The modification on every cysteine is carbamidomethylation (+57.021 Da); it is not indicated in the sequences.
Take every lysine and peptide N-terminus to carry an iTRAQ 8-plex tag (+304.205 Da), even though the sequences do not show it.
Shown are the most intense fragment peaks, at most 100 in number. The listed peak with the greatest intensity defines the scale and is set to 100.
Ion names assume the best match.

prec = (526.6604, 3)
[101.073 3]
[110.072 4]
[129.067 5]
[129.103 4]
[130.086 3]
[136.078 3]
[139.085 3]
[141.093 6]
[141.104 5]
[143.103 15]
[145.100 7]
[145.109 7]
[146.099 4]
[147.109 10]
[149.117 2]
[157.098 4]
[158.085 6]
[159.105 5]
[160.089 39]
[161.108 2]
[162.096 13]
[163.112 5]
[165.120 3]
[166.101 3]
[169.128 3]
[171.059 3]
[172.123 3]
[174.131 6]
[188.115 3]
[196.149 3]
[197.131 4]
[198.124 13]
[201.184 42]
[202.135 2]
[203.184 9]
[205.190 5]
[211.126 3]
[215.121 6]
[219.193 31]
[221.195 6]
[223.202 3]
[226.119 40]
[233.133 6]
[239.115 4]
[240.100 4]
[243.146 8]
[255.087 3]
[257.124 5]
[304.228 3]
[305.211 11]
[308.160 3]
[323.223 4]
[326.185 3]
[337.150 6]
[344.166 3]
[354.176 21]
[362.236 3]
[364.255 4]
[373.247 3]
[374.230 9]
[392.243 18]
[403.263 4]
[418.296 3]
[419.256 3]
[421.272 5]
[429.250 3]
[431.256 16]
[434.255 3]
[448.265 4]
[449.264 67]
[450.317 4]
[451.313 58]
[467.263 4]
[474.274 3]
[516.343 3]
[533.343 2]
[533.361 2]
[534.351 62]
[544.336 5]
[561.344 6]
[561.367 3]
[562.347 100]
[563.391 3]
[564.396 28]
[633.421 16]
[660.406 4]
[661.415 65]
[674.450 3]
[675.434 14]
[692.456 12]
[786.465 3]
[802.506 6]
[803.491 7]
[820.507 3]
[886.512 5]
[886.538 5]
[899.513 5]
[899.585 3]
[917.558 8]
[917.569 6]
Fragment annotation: {"451.313": "y1 +K", "564.396": "y2 +I", "692.456": "y3 +Q", "820.507": "y4 +Q", "917.569": "y5 +P", "392.243": "b1 +S", "449.264": "b2 +G", "562.347": "b3 +L", "661.415": "b4 +V", "674.450": "y3-18", "675.434": "y3-17", "802.506": "y4-18", "803.491": "y4-17", "431.256": "b2-18", "544.336": "b3-18", "421.272": "a2", "534.351": "a3", "633.421": "a4", "198.124": "int PQ-28", "226.119": "int PQ", "257.124": "int QQ", "354.176": "int PQQ", "305.211": "cleaved tag"}
Ranked matches:
* SGLVPQQIK (confidence 0.99)
Modified residues: only the fixed ones
Bond coverage: 8 of 8
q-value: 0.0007
From protein: Vigilin (Hdlbp, Q8VDJ3)

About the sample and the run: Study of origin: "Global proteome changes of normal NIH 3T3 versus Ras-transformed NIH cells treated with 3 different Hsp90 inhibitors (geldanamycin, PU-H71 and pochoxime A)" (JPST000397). In terms of species, the sample is from Mus musculus. Sample details: material: cultured fibroblast cells; time: 24 h treatment; medium: DMEM with 10% fetal bovine serum; mixed in run: normal NIH-3T3 and Ras-transformed NIH-3T3 cells treated with vehicle (DMSO), geldanamycin, PU-H71 or pochoxime A. Protease for the digest: trypsin. What were the spectra measured on? TripleTOF 5600.